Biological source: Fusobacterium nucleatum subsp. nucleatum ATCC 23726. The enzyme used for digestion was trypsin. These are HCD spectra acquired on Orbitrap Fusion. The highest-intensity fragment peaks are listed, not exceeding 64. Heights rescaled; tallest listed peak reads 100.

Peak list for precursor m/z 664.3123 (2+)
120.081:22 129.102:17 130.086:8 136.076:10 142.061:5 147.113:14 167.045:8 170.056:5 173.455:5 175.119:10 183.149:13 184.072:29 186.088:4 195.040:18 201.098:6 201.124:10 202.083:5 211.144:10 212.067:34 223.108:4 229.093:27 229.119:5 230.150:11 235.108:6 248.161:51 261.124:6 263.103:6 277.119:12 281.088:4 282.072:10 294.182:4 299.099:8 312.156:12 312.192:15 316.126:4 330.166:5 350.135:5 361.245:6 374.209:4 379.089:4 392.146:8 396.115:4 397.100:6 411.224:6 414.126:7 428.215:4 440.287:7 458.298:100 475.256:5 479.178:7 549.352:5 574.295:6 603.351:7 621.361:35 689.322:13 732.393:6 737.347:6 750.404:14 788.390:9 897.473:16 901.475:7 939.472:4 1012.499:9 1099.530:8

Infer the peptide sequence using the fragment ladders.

Precursor m/z 664.3123 at 2+ works out to 1326.610 Da neutral mass.

y ladder from the C-terminus, baseline water + proton = 19.018:
y1 147.113: +128.095 = K
y2 248.161: +101.048 = T
y3 361.245: +113.084 = L/I
y4 458.298: +97.053 = P
y5 621.361: +163.063 = Y
y6 750.404: +129.043 = E
y7 897.473: +147.069 = F
y8 1012.499: +115.026 = D
y9 1099.530: +87.031 = S
Spacing between the final y ion and MH+: 228.09 = possibly M + P, or N + N (order not shown)

b ions: N-terminus first, starting mass one proton (1.007):
b2 229.093: +228.086 = possibly M + P, or N + N (order not shown)
b3 316.126: +87.033 = S

Putting the steps together: <228.086>SDFEYPLTK. This is not a full sequence. Any L could be I.

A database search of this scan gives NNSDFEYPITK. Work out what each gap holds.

NN accounts for the 228.086 gap (calc. 228.086).
The whole peptide comes to 1326.609 Da, against 1326.610 measured.

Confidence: firm
Fragment assignments: F immonium at 120.08, y1-H2O at 129.10, y1-NH3 at 130.09, Y immonium at 136.08, y1 at 147.11, int. PI-CO at 183.15, int. NS-H2O at 184.07, a2 at 201.10, int. NS at 202.08, int. PI at 211.14, b2-NH3 at 212.07, b2 at 229.09, y2-H2O at 230.15, int. DF-CO at 235.11, y2 at 248.16, int. YP at 261.12, int. DF at 263.10, int. FE at 277.12, int. PIT-H2O at 294.18, b3-NH3 at 299.10, int. PIT at 312.19, b3 at 316.13, int. SDF at 350.14, y3 at 361.25, int. YPI at 374.21, int. DFE at 392.15, b4-NH3 at 414.13, y4-H2O at 440.29, y4 at 458.30, int. YPIT at 475.26, int. SDFE at 479.18, y5-H2O at 603.35, y5 at 621.36, y6-H2O at 732.39, y6 at 750.40, y7 at 897.47, y8 at 1012.50, y9 at 1099.53